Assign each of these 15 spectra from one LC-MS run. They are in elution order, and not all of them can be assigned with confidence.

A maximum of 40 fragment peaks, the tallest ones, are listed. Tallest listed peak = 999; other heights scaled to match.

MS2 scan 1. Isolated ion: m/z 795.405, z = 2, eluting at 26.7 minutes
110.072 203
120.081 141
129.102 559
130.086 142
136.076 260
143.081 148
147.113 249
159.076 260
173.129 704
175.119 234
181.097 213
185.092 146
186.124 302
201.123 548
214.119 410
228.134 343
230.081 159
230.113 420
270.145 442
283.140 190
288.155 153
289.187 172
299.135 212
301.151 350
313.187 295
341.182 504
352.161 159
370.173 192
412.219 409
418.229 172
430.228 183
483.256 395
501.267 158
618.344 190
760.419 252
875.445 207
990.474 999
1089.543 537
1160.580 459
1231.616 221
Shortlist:
- SLSAAAVN(deam)DAASLEAAK [high, 99%]
Modified residues: deamidation on N8; Protein's organism: Aliivibrio salmonicida; Residues the ladder does not order: S1-L2, S12-L13
Identified fragments:
147.113  y1
289.187  y3
418.229  y4
618.344  y6
760.419  y8
875.445  y9
990.474  y10
1089.543  y11
1160.580  y12
1231.616  y13
201.123  b2
288.155  b3
430.228  b5
501.267  b6
129.102  y1-H2O
130.086  y1-NH3
270.145  b3-H2O
341.182  b4-H2O
412.219  b5-H2O
483.256  b6-H2O
173.129  a2
143.081  int(AA)
159.076  int(SA)
214.119  int(AAA)
230.113  int(SAA)
301.151  int(SAAA)
313.187  int(AAAV)

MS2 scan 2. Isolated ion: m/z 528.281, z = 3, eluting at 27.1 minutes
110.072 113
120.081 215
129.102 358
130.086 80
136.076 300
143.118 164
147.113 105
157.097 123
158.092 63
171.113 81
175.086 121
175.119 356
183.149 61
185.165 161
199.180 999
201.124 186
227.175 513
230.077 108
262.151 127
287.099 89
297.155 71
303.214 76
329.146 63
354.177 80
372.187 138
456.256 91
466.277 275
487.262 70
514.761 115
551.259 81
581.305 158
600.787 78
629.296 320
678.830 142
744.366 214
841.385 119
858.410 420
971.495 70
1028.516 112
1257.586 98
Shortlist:
- LLVGGN(deam)GLNYDYKR [fairly high, 95%]
Modified residues: deamidation on N6; Protein's organism: Aliivibrio salmonicida; Residues the ladder does not order: G5-N6
Identified fragments:
175.119  y1
303.214  y2
466.277  y3
581.305  y4
744.366  y5
858.410  y6
971.495  y7
1028.516  y8
514.761  y8 2+
600.787  y10 2+
1257.586  y11
629.296  y11 2+
678.830  y12 2+
227.175  b2
158.092  y1-NH3
841.385  y6-NH3
199.180  a2
129.102  int(VG-CO)
143.118  int(GL-CO)
157.097  int(VG)
171.113  int(GL)
230.077  int(GGN(deam))
287.099  int(GGN(deam)G)
329.146  int(VGGN(deam))
136.076  Y immonium

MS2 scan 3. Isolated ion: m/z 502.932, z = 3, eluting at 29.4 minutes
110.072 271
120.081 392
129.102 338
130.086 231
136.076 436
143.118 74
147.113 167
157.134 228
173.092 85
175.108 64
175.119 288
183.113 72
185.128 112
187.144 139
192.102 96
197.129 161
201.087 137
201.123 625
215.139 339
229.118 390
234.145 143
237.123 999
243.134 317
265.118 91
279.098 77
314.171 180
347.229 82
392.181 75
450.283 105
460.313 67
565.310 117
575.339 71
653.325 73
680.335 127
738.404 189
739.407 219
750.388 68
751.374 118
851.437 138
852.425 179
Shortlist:
- VELEALTAN(deam)DFKR [high, 99%]
Modified residues: deamidation on N9; Protein's organism: Aliivibrio salmonicida; Residues the ladder does not order: V1-E2, L3-L6, F11-K12
Identified fragments:
175.119  y1
450.283  y3
565.310  y4
680.335  y5
751.374  y6
852.425  y7
229.118  b2
738.404  b7-H2O
201.123  a2
314.171  int(LEA)
120.081  F immonium

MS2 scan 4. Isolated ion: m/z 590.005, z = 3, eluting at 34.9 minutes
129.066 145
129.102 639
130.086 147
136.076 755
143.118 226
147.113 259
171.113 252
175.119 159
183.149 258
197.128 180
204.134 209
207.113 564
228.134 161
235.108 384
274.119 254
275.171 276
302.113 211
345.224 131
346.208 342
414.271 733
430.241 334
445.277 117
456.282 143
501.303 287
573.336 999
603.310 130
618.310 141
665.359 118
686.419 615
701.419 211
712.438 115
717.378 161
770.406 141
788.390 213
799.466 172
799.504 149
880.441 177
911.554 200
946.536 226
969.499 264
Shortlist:
- GVKLEGQ(deam)GAQILGAVAGAK [medium, 75%]
Identified fragments:
147.113  y1
275.171  y3
346.208  y4
445.277  y5
573.336  y7
686.419  y8
799.504  y9
770.406  b8
969.499  b10
130.086  y1-NH3
129.102  a2
228.134  int(GAV)

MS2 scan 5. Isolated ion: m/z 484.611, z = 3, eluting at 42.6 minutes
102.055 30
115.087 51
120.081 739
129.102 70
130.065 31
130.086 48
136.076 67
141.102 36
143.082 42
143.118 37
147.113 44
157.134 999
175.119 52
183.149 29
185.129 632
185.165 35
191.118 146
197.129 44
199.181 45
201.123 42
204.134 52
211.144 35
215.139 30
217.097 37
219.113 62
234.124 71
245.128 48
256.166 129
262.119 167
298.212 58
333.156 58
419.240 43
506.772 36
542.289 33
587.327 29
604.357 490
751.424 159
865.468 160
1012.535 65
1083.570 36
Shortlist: not identified

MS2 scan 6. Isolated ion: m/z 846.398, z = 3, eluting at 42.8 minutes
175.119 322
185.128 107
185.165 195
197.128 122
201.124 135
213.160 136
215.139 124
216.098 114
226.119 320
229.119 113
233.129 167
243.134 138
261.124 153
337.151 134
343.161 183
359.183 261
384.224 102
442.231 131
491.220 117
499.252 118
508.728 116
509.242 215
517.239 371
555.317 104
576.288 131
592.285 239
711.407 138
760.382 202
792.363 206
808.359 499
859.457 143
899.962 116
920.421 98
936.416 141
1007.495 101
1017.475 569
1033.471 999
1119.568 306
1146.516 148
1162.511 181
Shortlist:
- VLDGGIGVFC(cam)GSGGVEPQSETNW(ox)R [low, 40%]
Identified fragments:
175.119  y1
592.285  y4
808.359  y6
936.416  y7
1033.471  y8
517.239  y8 2+
1162.511  y9
213.160  b2
442.231  b5
555.317  b6
711.407  b8
359.183  y2-H2O
508.728  y8-NH3 2+
185.165  a2
201.124  int(LD-CO)
216.098  int(QS)
226.119  int(PQ)
229.119  int(LD)
343.161  int(LDGG)

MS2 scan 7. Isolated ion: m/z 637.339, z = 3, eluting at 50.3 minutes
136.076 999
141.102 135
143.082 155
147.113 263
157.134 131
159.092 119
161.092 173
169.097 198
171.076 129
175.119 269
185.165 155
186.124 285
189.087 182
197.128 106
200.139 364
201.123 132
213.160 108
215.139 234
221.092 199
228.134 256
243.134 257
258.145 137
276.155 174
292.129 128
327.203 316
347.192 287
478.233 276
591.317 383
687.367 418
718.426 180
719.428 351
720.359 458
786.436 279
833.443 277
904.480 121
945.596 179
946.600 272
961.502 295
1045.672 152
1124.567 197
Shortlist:
- STAEK(cam)IVYGALELMAEK [low, 60%]
- STAE(cam)KIVYGALELMAEK [very low, 10%]
The peaks do not settle the modification site.
Identified fragments (top candidate):
147.113  y1
276.155  y2
347.192  y3
478.233  y4
591.317  y5
720.359  y6
833.443  y7
904.480  y8
961.502  y9
1124.567  y10
189.087  b2
687.367  b6
786.436  b7
258.145  y2-H2O
171.076  b2-H2O
161.092  a2
185.165  int(IV-CO)
213.160  int(IV)
215.139  int(LE-CO)
221.092  int(YG)
243.134  int(LE)
292.129  int(YGA)
136.076  Y immonium

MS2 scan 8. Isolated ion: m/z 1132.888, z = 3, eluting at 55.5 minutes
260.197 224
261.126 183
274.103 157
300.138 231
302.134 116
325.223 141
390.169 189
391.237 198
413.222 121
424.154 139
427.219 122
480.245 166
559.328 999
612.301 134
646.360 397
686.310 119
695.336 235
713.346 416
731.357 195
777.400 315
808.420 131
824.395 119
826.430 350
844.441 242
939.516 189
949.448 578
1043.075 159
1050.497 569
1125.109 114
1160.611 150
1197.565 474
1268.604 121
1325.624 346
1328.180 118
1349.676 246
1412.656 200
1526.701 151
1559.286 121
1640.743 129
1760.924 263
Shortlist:
- TLTEAGSAIILGAQNSDLNNSGAFTGDMSPAMLK isolated at M+1 [fairly high, 85%]
Modified residues: none; Protein's organism: Aliivibrio salmonicida; Residues the ladder does not order: T1-A8, I10-L18, G26-D27, P30-A31, L33-K34
Identified fragments:
260.197  y2
391.237  y3
559.328  y5
646.360  y6
777.400  y7
949.448  y9
1050.497  y10
1197.565  y11
1268.604  y12
1325.624  y13
1412.656  y14
1526.701  y15
1640.743  y16
731.357  b8
844.441  b9
427.219  b4-H2O
713.346  b8-H2O
826.430  b9-H2O
939.516  b10-H2O
274.103  int(TGD)
300.138  int(PAM)
302.134  int(TEA)
413.222  int(PAML)

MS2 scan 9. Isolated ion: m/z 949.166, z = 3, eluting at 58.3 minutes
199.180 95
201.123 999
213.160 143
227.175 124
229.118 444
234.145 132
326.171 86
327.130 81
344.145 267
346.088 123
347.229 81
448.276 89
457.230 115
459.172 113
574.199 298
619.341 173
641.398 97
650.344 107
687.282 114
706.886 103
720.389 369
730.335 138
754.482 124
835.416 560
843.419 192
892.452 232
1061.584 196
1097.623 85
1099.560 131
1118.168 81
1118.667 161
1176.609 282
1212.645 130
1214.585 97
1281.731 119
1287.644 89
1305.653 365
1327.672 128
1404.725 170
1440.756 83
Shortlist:
- DLDDDIKGKDVLLVEDIIDTGNTLSK isolated at M+1 [high, 99%]
Modified residues: none; Protein's organism: Aliivibrio salmonicida; Residues the ladder does not order: D1-L2, K7-V11, G21-N22, S25-K26
Identified fragments:
234.145  y2
347.229  y3
448.276  y4
619.341  y6
720.389  y7
835.416  y8
1061.584  y10
1176.609  y11
1305.653  y12
1404.725  y13
229.118  b2
344.145  b3
459.172  b4
574.199  b5
687.282  b6
1214.585  b11
1327.672  b12
1440.756  b13
892.452  b16 2+
1287.644  y12-H2O
201.123  a2
199.180  int(LL-CO)
213.160  int(VL)
227.175  int(LL)
346.088  int(DDD)
457.230  int(LVED)

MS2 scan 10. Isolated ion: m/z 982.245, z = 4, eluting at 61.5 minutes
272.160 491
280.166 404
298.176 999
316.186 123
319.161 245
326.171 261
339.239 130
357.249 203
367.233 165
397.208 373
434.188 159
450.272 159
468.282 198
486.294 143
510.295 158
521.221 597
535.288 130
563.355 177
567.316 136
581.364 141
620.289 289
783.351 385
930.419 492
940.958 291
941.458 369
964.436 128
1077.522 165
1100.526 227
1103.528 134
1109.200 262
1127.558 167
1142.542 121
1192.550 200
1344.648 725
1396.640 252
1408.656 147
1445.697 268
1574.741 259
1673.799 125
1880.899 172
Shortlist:
- LTTLGLPVEAIHDSDIDGFKQVETPFGIFYVSDDGK isolated at M+2 [fairly high, 85%]
Modified residues: none; Protein's organism: Aliivibrio salmonicida; Residues the ladder does not order: L1-T3, L4-G5, P7-I11, H12-Q21, P25-F26, G27-I28, D34-K36
Identified fragments:
319.161  y3
434.188  y4
521.221  y5
620.289  y6
783.351  y7
930.419  y8
1100.526  y10
1344.648  y12
1445.697  y13
1574.741  y14
1673.799  y15
1408.656  y25 2+
1109.200  y30 3+
316.186  b3
486.294  b5
298.176  b3-H2O
468.282  b5-H2O
581.364  b6-H2O
272.160  int(TLG)
326.171  int(PVE)
367.233  int(GLPV)
397.208  int(PVEA)
510.295  int(PVEAI)

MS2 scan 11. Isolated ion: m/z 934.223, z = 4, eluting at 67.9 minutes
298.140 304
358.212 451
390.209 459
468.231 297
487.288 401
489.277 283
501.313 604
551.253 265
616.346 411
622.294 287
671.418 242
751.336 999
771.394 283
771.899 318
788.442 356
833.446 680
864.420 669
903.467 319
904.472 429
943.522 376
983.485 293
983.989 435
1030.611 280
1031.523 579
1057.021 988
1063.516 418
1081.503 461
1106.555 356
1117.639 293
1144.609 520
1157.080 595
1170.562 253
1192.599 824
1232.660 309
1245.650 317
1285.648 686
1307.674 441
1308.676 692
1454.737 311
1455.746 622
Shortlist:
- GGHADIAEIAQVSVATVFNYFPTREDLVDDVLNR isolated at M+2 [fairly high, 90%]
Modified residues: none; Protein's organism: Aliivibrio salmonicida; Residues the ladder does not order: G1-I6, S13-V14, N19-F21, P22-D26, L27-D29, V31-R34
Identified fragments:
501.313  y4
616.346  y5
943.522  y8
771.394  y13 2+
983.485  y16 2+
1057.021  y17 2+
1106.555  y18 2+
1157.080  y19 2+
1192.599  y20 2+
1285.648  y22 2+
551.253  b6
622.294  b7
751.336  b8
864.420  b9
468.231  b10 2+
1063.516  b11
1170.562  y10-NH3
771.899  y13 2+ isotope
983.989  y16 2+ isotope

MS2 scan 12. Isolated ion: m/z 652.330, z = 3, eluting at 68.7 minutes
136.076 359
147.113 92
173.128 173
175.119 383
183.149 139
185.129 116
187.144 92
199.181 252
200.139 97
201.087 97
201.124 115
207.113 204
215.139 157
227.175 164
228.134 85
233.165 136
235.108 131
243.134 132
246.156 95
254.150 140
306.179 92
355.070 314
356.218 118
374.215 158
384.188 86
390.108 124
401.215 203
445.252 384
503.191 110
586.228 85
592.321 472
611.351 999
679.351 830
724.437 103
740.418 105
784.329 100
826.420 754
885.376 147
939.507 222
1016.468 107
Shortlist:
- EGINC(cam)N(deam)LTLLFSFAQAR [low, 45%]
- EGIN(deam)C(cam)NLTLLFSFAQAR [low, 45%]
The peaks do not settle the modification site.
Protein's organism: Aliivibrio salmonicida
Identified fragments (top candidate):
175.119  y1
246.156  y2
374.215  y3
445.252  y4
592.321  y5
679.351  y6
826.420  y7
939.507  y8
1016.468  b9
784.329  b7-H2O
885.376  b8-H2O
187.144  int(LT-CO)
199.181  int(LL-CO)
200.139  int(IN-CO)
207.113  int(FS-CO)
215.139  int(LT)
227.175  int(LL)
228.134  int(IN)
235.108  int(FS)
390.108  int(NC(cam)N(deam))
503.191  int(INC(cam)N(deam))

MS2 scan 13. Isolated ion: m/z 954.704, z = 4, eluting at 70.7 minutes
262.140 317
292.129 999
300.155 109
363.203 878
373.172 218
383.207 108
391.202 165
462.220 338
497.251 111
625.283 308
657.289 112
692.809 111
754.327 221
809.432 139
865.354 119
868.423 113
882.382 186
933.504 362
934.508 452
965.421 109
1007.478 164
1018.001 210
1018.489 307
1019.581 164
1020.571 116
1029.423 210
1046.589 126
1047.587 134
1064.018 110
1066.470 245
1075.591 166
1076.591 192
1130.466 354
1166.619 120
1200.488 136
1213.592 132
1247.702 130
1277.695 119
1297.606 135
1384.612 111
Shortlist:
- YAGVPVWN(deam)GLTDEFHPTQILADFLTM(ox)QEYAEDK [medium, 80%]
- YAGVPVWNGLTDEFHPTQ(deam)ILADFLTM(ox)QEYAEDK [very low, 5%]
The peaks do not settle the modification site.
Protein's organism: Aliivibrio salmonicida
Identified fragments (top candidate):
262.140  y2
462.220  y4
625.283  y5
754.327  y6
882.382  y7
1029.423  y8
1130.466  y9
292.129  b3
391.202  b4
1007.478  b18 2+
1064.018  b19 2+
1213.592  b22 2+
373.172  y3-H2O
865.354  y7-NH3
965.421  y8-CH4SO
1066.470  y9-CH4SO
363.203  a4
300.155  int(LAD)
383.207  int(PVW)

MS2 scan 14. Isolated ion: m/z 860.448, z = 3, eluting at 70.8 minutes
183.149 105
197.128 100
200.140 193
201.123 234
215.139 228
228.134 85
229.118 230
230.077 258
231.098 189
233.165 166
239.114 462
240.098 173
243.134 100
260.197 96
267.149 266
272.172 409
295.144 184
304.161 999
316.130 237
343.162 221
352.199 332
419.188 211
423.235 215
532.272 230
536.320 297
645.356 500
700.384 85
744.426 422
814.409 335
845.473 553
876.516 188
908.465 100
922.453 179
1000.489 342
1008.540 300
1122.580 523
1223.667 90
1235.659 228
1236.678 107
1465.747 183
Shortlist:
- THLALYDWLTELNYTVLLDER isolated at M+1 [high, 99%]
Modified residues: none; Protein's organism: Aliivibrio salmonicida; Residues the ladder does not order: T1-H2, Y6-D7, T10-E11, E20-R21
Identified fragments:
304.161  y2
419.188  y3
532.272  y4
645.356  y5
744.426  y6
845.473  y7
1008.540  y8
1122.580  y9
1235.659  y10
1465.747  y12
239.114  b2
352.199  b3
423.235  b4
536.320  b5
814.409  b7
1000.489  b8
197.128  int(LT-H2O)
200.140  int(LN-CO)
201.123  int(TV)
215.139  int(LT)
228.134  int(LN)
229.118  int(LD)
231.098  int(TE)
243.134  int(EL)

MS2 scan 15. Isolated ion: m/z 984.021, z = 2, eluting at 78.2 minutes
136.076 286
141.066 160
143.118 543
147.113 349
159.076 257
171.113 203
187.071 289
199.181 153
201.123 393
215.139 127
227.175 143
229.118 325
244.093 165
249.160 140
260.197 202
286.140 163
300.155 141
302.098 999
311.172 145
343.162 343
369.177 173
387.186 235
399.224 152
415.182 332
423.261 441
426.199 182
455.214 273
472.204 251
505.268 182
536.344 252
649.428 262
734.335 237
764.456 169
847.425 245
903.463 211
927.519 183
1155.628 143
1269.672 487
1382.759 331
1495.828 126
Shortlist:
- GIN(deam)ADLINDIYDLLYIK [high, 99%]
Modified residues: deamidation on N3; Protein's organism: Aliivibrio salmonicida; Residues the ladder does not order: G1-I2, A4-D5, D9-I10
Identified fragments:
147.113  y1
260.197  y2
423.261  y3
536.344  y4
649.428  y5
764.456  y6
927.519  y7
1155.628  y9
1269.672  y10
1382.759  y11
1495.828  y12
171.113  b2
286.140  b3
472.204  b5
143.118  a2
159.076  int(N(deam)A-CO)
187.071  int(N(deam)A)
199.181  int(LI-CO)
201.123  int(IN(deam)-CO)
227.175  int(LI)
229.118  int(IN(deam))
300.155  int(IN(deam)A)
302.098  int(N(deam)AD)
343.162  int(IND)
415.182  int(IN(deam)AD)
505.268  int(IYDL)
136.076  Y immonium

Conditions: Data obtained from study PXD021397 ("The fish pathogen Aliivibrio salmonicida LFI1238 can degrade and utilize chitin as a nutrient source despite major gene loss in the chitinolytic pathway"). Taxonomy: Aliivibrio salmonicida LFI1238. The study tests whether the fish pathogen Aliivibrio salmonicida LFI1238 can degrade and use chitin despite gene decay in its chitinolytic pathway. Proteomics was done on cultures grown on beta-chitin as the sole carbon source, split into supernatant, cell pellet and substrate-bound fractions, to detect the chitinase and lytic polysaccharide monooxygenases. Sample details: strain: LFI1238; medium: minimal medium with 1% beta-chitin as sole carbon source; time: mid-exponential phase. Proteins were cut into peptides with trypsin. Fragmentation: HCD; instrument: Q Exactive.